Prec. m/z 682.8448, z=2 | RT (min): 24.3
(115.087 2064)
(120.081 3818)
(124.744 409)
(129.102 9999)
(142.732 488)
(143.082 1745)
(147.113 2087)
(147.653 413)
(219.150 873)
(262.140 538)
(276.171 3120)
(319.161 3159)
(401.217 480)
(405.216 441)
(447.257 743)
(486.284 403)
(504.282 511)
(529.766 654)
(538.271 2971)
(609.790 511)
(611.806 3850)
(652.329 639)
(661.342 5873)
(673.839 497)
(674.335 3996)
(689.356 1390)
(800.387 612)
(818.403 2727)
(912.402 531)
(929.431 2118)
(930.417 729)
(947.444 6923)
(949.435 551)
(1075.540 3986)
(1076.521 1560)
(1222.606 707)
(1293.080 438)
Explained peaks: 129.102 [y1-H2O] | 947.444 [y8] | 674.335 [parent-NH3++] | 1075.540 [y9] | 611.806 [y10++] | 120.081 [imm F] | 319.161 [y3] | 276.171 [internal FK] | 538.271 [y9++] | 818.403 [y7] | 929.431 [y8-H2O] | 147.113 [y1] | 115.087 [a1] | 143.082 [b1] | 689.356 [y6] | 447.257 [y4] | 930.417 [y8-NH3] | 1222.606 [y10] | 529.766 [y9-NH3++] | 800.387 [y7-H2O] | 262.140 [y2] | 609.790 [b10++] | 673.839 [parent-H2O++] | 401.217 [b3-NH3] | 405.216 [internal FKE]
Best candidate: (carb)-VFKEENQKGDK
Estimated confidence: 0.99
Modified residues: carbamylation on the N-terminus; Formula: C58H93N17O21; Monoisotopic mass: 1363.6732 Da; Explained intensity: 83%; Backbone bonds with an ion: 9 of 10; Source protein: Bcl-2-associated transcription factor 1 (BCLAF1, Q9NYF8)

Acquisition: The sample derives from Homo sapiens. Recorded for this sample: strain: U2OS; treatment: untreated; time: 0 h; extract: His10-SUMO-2 conjugate purification (denaturing). Peptides were generated by digestion with trypsin. Fragmentation: HCD.